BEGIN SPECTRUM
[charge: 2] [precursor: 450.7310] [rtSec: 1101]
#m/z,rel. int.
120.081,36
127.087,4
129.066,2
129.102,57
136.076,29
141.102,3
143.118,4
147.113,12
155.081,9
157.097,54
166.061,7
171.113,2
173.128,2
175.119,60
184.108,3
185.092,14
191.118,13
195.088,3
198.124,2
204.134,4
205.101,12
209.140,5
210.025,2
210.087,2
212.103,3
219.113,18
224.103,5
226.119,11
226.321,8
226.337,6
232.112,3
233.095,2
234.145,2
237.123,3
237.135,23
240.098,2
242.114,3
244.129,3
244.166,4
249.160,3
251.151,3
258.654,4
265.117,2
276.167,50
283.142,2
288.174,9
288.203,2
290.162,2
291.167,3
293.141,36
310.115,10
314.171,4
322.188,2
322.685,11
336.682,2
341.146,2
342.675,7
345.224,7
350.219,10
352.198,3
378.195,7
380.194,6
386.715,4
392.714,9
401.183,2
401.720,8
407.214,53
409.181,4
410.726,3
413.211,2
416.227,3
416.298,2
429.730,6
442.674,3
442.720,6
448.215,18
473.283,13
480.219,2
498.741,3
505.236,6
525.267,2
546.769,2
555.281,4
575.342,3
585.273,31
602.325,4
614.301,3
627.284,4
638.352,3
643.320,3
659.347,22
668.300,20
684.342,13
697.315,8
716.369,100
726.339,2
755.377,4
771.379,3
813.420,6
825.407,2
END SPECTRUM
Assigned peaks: 157.097 is a2 | 175.119 is y1 | 185.092 is b2 | 212.103 is int(PGG) | 224.103 is b3-H2O | 242.114 is b3 | 288.203 is y2 | 341.146 is int(PGGE) | 345.224 is y3 | 407.214 is y8++ | 473.283 is y4 | 602.325 is y5 | 659.347 is y6 | 716.369 is y7 | 726.339 is b8 | 813.420 is y8
What it could be:
  SPGGEQGLR - 99%
Modifications: none
Precursor error: +1.5 ppm
Share of listed intensity explained: 35%
Cleavages seen: 8 of 8
Protein's organism: Rattus norvegicus
Observed mass: 899.447 Da
Order taken from the database: none
Likely co-fragmented peptide: FAVHGDTR, charge 2, m/z 451.73; its peaks: 219.113 is b2 | 276.167 is y2 | 448.215 is y4 | 585.273 is y5 | 627.284 is b6 | 684.342 is y6 | 755.377 is y7

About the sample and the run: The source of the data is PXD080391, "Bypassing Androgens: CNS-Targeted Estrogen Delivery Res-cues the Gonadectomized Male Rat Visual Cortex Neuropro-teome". The biological source of the sample is Rattus norvegicus. Experimental condition: strain: Brown Norway; material: visual cortex. The digestion used trypsin. Tandem mass spectra were obtained on Orbitrap Exploris 480.